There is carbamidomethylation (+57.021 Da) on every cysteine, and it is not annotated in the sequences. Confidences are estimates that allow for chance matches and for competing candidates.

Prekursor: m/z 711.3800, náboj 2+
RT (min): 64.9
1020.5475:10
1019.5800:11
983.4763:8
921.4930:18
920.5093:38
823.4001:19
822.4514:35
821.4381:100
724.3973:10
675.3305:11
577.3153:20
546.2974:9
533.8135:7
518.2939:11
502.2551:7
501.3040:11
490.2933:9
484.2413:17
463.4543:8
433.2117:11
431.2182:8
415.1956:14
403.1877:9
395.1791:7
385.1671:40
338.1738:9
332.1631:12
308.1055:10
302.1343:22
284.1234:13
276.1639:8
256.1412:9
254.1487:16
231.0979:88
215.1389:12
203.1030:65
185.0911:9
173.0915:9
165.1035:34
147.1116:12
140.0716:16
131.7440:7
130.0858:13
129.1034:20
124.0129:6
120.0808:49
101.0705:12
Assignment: TEATVVPFSTLEK, probability 99%
Modifications: none
Mass error: +0.3 ppm
Intensity explained: 65%
Cleavages seen: 9 of 12
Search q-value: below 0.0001
Protein's organism: Streptococcus pneumoniae
Precursor neutral mass: 1420.745 Da
Residues whose order the peaks leave open: T1-E2, T10-E12
Fragment annotation:
  147.1116 y1
  490.2933 y4
  577.3153 y5
  724.3973 y6
  821.4381 y7
  920.5093 y8
  1019.5800 y9
  231.0979 b2
  302.1343 b3
  403.1877 b4
  502.2551 b5
  129.1034 y1-H2O
  130.0858 y1-NH3
  284.1234 b3-H2O
  385.1671 b4-H2O
  484.2413 b5-H2O
  203.1030 a2
  173.0915 int. AT
  215.1389 int. TL
  332.1631 int. PFS
  433.2117 int. PFST
  120.0808 imm F

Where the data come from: The analysed material came from Streptococcus pneumoniae TIGR4. The study checks for ribosomal protein bL27 and its N-terminal processing in purified 70S ribosomes of Streptococcus pneumoniae. Ribosomes from wild-type TIGR4 are compared with those from a TIGR4 mutant lacking the Prp protease, one run each. Experimental condition: strain: TIGR4; material: purified 70S ribosome; extract: in-gel trypsin digest, three gel slices. Cleaved with trypsin. For these measurements the instrument was Q Exactive HF.